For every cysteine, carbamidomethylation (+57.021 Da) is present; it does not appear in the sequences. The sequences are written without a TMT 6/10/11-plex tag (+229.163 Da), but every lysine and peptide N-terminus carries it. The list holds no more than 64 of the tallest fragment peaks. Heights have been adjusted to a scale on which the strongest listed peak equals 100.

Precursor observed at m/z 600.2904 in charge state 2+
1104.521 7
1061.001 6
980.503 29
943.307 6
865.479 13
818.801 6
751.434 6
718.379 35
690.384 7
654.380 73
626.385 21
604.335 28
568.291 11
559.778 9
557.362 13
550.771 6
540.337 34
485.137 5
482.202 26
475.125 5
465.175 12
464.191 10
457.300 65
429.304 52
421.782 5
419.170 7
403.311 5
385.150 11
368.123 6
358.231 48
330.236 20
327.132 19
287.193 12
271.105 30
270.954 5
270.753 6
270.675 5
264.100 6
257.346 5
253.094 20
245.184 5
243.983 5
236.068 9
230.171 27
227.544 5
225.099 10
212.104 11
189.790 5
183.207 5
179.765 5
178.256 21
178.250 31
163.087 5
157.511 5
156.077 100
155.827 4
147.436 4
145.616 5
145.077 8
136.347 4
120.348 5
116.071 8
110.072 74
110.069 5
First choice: GAVM[+15.9949]NPNDH - 99%
Modified residues: oxidation on M4 | Error: +4.9 ppm | Matched intensity: 73% | From protein: Large ribosomal subunit protein uL2 (rplB, B8G1W9) | Species: Desulfitobacterium hafniense | Neutral mass: 1198.566 Da
Assigned peaks:
110.072 H immonium
156.077 y1
212.104 int NP
230.171 intact tag
253.094 y2-H2O
271.105 y2
287.193 b1
327.132 int PND
330.236 a2
358.231 b2
368.123 y3-NH3
385.150 y3
429.304 a3
457.300 b3
464.191 y4-H2O
465.175 y4-NH3
482.202 y4
540.337 b4-CH4SO
568.291 prec-CH4SO^2
604.335 b4
654.380 b5-CH4SO
690.384 a5
718.379 b5
751.434 b6-CH4SO
865.479 b7-CH4SO
980.503 b8-CH4SO

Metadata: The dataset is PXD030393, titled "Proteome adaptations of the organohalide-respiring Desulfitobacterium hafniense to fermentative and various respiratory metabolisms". organism=Desulfitobacterium hafniense DCB-2. Conditions of this sample: strain: DCB-2; material: cells; extract: OFF-Gel peptide fraction; fraction: 05. Digestion: trypsin. Fragment spectra were generated by HCD and measured on Orbitrap Fusion Lumos.